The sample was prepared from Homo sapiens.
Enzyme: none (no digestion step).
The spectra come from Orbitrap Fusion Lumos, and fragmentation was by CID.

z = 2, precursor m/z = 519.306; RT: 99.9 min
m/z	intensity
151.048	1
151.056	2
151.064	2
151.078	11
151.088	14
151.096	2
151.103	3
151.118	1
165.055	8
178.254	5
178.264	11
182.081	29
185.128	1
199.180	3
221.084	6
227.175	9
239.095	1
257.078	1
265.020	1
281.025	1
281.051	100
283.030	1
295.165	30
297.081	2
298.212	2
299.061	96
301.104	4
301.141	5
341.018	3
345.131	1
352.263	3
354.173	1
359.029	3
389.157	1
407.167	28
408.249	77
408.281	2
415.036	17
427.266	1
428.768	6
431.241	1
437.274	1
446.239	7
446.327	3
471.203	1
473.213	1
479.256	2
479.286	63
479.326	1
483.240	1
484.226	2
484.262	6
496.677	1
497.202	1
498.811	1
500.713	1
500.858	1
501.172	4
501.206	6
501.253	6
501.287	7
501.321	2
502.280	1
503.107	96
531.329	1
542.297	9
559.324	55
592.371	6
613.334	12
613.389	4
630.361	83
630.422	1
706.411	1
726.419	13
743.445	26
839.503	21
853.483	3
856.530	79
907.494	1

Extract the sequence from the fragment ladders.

The precursor appears at m/z 519.306 with charge 2+; its neutral mass is 1036.597 Da.

y ladder from the C-terminus, baseline water + proton = 19.018:
y1 182.081: +163.063 = Y
y2 295.165: +113.084 = L/I
y3 408.249: +113.084 = L/I
y4 479.286: +71.037 = A
y5 592.371: +113.085 = L/I
y6 706.411: +114.040 = N
y7 853.483: +147.072 = F
MH+ - last y ion: 184.12 = possibly A + L/I (order not shown)

b series read N-terminus first; origin at a proton (1.007):
b2 185.128: +184.121 = possibly A + L/I (order not shown)
b4 446.239: +261.111 = possibly F + N (order not shown)
b5 559.324: +113.085 = L/I
b6 630.361: +71.037 = A
b7 743.445: +113.084 = L/I
b8 856.530: +113.085 = L/I
Delta mass, final b ion to full peptide (MH+ minus water): 163.06 = Y

Sequence with mass gaps: [184.121]FNLALLY. L is written for L/I.

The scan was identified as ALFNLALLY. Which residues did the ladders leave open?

Gap 184.121 -> AL (184.121)
Whole peptide: calculated 1036.596 Da, measured 1036.597.

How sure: 99%
Ions assigned: 182.081 is y1 | 185.128 is b2 | 199.180 is LL-28 internal | 227.175 is LL internal | 295.165 is y2 | 298.212 is LAL internal | 408.249 is y3 | 446.239 is b4 | 479.286 is y4 | 531.329 is a5 | 542.297 is b5-17 | 559.324 is b5 | 592.371 is y5 | 613.334 is b6-17 | 630.361 is b6 | 706.411 is y6 | 726.419 is b7-17 | 743.445 is b7 | 839.503 is b8-17 | 853.483 is y7 | 856.530 is b8